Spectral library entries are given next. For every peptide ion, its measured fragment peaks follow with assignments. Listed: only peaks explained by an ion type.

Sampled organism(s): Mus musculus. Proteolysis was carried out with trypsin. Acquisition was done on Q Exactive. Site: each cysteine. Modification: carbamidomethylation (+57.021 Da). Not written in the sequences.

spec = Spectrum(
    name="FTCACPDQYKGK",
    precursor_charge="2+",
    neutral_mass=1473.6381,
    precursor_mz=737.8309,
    ms2={120.082: (100, "immonium F"), 129.104: (70, "y1-H2O"), 130.088: (22, "y1-NH3"), 133.044: (64, "immonium C(cam)"), 147.114: (16, "y1"), 204.136: (32, "y2"), 221.130: (48, "a2"), 231.115: (14, "b2-H2O"), 249.125: (22, "b2"), 332.230: (31, "y3"), 333.123: (12, "int(TCA)"), 341.148: (38, "int(PDQ)"), 373.118: (14, "int(CPD)"), 391.146: (41, "b3-H2O"), 392.108: (16, "int(CAC)"), 409.155: (11, "b3"), 452.199: (17, "a4"), 480.194: (12, "b4"), 495.298: (13, "y4"), 504.214: (20, "int(PDQY)"), 613.776: (21, "y10++"), 623.353: (14, "y5"), 632.308: (16, "int(PDQYK)"), 817.432: (13, "y7-H2O"), 818.422: (12, "y7-NH3"), 835.435: (68, "y7"), 995.458: (34, "y8"), 1066.502: (35, "y9"), 1226.521: (29, "y10")}
)
Probability correct: 99%

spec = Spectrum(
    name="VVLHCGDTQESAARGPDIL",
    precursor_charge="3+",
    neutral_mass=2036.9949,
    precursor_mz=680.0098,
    ms2={171.150: (81, "a2"), 199.146: (41, "b2"), 441.719: (16, "b8++"), 449.291: (27, "b4"), 670.397: (27, "y6"), 741.432: (64, "y7"), 781.376: (32, "b7"), 812.466: (38, "y8"), 864.403: (20, "b8-H2O"), 888.424: (17, "b17-H2O++"), 888.915: (26, "b17-NH3++"), 897.422: (100, "b17++"), 899.500: (72, "y9"), 1028.542: (38, "y10")}
)
Probability correct: 99%